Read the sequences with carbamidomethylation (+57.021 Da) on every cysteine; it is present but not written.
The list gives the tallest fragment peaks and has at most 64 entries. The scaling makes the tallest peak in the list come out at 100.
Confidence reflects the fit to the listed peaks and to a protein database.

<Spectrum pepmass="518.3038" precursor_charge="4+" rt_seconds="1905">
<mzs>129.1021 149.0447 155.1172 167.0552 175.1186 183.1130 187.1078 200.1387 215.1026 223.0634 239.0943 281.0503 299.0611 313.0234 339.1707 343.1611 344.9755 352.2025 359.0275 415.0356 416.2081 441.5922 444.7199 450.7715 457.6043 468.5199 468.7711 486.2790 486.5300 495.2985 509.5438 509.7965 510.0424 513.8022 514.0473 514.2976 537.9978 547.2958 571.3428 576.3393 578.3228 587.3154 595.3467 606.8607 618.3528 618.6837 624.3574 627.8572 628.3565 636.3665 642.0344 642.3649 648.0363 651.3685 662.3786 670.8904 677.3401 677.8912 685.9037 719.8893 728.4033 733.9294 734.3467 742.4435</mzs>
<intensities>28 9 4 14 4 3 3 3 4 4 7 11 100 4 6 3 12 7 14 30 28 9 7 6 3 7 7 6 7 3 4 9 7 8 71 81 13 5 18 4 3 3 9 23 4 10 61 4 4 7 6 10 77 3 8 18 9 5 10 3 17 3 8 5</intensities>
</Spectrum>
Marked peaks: 514.2976 is p-NH3 4+ 13C, 648.0363 is y17 3+, 514.0473 is p-NH3 4+, 624.3574 is y16 3+, 537.9978 is y13 3+, 685.9037 is y11 2+, 595.3467 is y15 3+, 513.8022 is p-H2O 4+, 636.3665 is y10 2+, 486.5300 is y17 4+ 13C, 352.2025 is y5 2+, 468.5199 is y16 4+, 468.7711 is y16 4+ 13C, 486.2790 is y17 4+, 742.4435 is y12 2+, 547.2958 is y4, 628.3565 is y10-NH3 2+ 13C, 175.1186 is y1, 627.8572 is y10-NH3 2+, 576.3393 is y14 3+, 495.2985 is y12 3+, 733.9294 is y12-NH3 2+, 183.1130 is b2-NH3, 200.1387 is b2, 587.3154 is b6, 578.3228 is y9-NH3 2+, 457.6043 is y11 3+
Top hit: KASGDKIVVVVRDRPFQR 99%
PTMs: none
Chemical formula: C91H156N30O25
Bond coverage: 11 of 17
Measured neutral mass: 2069.186 Da

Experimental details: Sample organism: Homo sapiens. Cleavage enzyme: trypsin. Note that fragmentation was by HCD.